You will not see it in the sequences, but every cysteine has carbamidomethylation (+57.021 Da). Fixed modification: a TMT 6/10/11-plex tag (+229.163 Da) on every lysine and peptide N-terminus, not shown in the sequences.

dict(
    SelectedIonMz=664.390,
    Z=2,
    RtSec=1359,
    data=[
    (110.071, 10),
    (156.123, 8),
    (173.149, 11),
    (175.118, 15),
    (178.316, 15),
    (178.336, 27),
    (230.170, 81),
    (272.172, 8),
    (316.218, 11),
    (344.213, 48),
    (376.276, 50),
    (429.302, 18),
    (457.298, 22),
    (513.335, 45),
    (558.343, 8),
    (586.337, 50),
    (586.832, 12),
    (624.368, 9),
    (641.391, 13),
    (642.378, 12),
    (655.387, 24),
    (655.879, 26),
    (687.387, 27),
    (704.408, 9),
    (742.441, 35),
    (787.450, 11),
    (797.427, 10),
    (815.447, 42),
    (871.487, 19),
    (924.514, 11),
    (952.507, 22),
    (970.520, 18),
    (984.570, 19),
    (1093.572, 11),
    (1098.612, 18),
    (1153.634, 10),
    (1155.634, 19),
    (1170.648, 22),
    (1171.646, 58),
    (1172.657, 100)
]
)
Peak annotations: 376.276 -> y1 +K | 513.335 -> y2 +H | 641.391 -> y3 +Q | 742.441 -> y4 +T | 871.487 -> y5 +E | 984.570 -> y6 +L | 344.213 -> b1 +N | 457.298 -> b2 +L | 586.337 -> b3 +E | 687.387 -> b4 +T | 815.447 -> b5 +Q | 952.507 -> b6 +H | 624.368 -> y3-17 | 316.218 -> a1 | 429.302 -> a2 | 558.343 -> a3 | 787.450 -> a5 | 924.514 -> a6 | 655.387 -> precursor-18^2 | 655.879 -> precursor-17^2 | 110.071 -> imm. H | 230.170 -> whole tag
Rank 1: NLETQHK
Probability correct: 99%
Modifications: only the fixed ones
Backbone bonds with an ion: 6 of 6
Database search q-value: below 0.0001

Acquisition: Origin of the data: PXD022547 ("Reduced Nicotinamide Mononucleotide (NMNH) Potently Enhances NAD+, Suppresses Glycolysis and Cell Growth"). organism=Homo sapiens. Sample details: material: cultured cells. Digestion of the proteins employed trypsin. Fragment spectra were generated by HCD and measured on Orbitrap Fusion Lumos.